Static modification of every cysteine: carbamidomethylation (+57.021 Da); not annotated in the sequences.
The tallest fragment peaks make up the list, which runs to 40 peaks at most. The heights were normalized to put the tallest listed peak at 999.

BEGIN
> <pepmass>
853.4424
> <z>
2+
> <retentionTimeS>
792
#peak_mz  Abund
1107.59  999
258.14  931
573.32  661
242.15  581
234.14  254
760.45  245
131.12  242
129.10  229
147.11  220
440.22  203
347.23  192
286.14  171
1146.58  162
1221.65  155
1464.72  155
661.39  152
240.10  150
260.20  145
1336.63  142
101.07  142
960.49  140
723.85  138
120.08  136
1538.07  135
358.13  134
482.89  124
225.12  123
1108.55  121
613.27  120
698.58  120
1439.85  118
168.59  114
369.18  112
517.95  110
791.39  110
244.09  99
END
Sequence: LQQDNPSYVNSIISK, 99%
PTMs: none
Formula: C74H120N20O26
Error: +1.2 ppm
Matched intensity: 46%
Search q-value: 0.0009
Matched peaks: [(147.11, "y1"), (234.14, "y2"), (347.23, "y3"), (661.39, "y6"), (760.45, "y7"), (1107.59, "y10"), (1221.65, "y11"), (1464.72, "y13"), (242.15, "b2"), (129.10, "y1-H2O"), (723.85, "y13-H2O(2+)"), (225.12, "b2-NH3"), (358.13, "int QDN"), (101.07, "immonium Q")]

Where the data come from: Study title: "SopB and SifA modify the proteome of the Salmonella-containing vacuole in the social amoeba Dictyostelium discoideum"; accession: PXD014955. The study's record names Dictyostelium discoideum and Salmonella enterica subsp. enterica serovar Typhimurium str. 14028S. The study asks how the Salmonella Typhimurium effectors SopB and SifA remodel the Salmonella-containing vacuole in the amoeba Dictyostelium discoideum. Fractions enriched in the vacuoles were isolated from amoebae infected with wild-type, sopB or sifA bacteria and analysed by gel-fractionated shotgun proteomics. Sample details: fraction: gel slice 2. Digest: trypsin. MS/MS on Q Exactive, fragmentation by HCD.